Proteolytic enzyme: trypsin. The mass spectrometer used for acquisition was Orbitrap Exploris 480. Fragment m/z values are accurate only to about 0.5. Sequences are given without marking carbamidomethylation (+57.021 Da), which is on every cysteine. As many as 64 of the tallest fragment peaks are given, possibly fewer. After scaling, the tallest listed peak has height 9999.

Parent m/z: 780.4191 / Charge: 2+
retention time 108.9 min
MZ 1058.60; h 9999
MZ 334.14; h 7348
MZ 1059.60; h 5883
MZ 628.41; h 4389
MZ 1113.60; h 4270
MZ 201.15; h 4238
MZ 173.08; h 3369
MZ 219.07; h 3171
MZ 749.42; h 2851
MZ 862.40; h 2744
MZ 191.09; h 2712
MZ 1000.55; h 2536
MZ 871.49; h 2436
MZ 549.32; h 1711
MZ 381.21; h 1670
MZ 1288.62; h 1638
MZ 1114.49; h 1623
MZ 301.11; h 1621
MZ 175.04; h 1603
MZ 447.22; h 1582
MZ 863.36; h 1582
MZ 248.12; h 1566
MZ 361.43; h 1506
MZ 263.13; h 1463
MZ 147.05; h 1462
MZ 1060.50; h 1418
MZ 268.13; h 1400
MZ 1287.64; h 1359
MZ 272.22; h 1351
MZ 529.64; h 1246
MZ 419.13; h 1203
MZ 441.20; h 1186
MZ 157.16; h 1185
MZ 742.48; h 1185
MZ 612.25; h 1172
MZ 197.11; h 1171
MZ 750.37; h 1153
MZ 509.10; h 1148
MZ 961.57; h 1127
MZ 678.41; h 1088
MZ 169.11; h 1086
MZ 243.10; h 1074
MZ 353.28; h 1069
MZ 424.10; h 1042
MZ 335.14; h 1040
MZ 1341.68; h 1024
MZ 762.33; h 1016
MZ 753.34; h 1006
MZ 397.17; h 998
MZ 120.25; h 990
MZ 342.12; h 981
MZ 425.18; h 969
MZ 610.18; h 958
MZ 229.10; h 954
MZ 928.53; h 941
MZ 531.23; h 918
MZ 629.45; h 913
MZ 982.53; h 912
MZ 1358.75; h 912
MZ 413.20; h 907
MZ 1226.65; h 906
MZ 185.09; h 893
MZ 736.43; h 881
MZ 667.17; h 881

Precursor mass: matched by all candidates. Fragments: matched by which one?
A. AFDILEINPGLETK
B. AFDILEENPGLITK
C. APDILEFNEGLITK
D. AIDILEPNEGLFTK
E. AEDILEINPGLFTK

Chosen: B (AFDILEENPGLITK). How many b and y ions does each candidate match? 10 for A, 14 for B, 6 for C, 4 for D and 3 for E.

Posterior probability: 99%
Ion assignments: [(334.14, "b3"), (628.41, "y6"), (1113.60, "y10"), (201.15, "b2-H2O"), (219.07, "b2"), (191.09, "a2"), (1000.55, "y9"), (871.49, "y8"), (1114.49, "y10 isotope"), (447.22, "b4"), (248.12, "y2"), (147.05, "y1"), (419.13, "a4"), (742.48, "y7"), (1341.68, "y12"), (531.23, "y5"), (629.45, "y6 isotope"), (982.53, "y9-H2O"), (1226.65, "y11")]